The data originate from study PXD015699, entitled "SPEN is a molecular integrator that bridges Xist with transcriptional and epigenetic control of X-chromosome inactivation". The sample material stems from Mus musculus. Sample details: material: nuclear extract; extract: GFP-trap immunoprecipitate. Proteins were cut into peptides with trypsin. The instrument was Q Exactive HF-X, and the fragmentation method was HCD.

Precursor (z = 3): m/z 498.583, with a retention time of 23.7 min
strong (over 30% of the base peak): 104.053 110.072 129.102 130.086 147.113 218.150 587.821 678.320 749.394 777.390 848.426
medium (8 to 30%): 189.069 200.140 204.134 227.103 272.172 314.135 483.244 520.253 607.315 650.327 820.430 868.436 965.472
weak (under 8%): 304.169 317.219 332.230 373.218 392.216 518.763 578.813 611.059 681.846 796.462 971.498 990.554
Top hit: MGMPSGHHVEVKGK
Confidence: very strong, 99%
Modifications: none | Formula: C63H104N20O18S2 | Theoretical neutral mass: 1492.7279 Da | Explained intensity: 49% | Bonds covered: 8 of 13 | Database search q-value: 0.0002 | Species: Mus musculus | Neutral mass: 1492.727 Da | Stretches of unproven order: P4-S5, G6-H7, H8-V11
Peaks accounted for: y1 at 147.113 | y2 at 204.134 | y3 at 332.230 | y7 at 796.462 | y9 at 990.554 | y11++ at 587.821 | y11+++ at 392.216 | y13++ at 681.846 | b2 at 189.069 | y1-H2O at 129.102 | y1-NH3 at 130.086 | y11-H2O++ at 578.813 | imm M at 104.053 | imm H at 110.072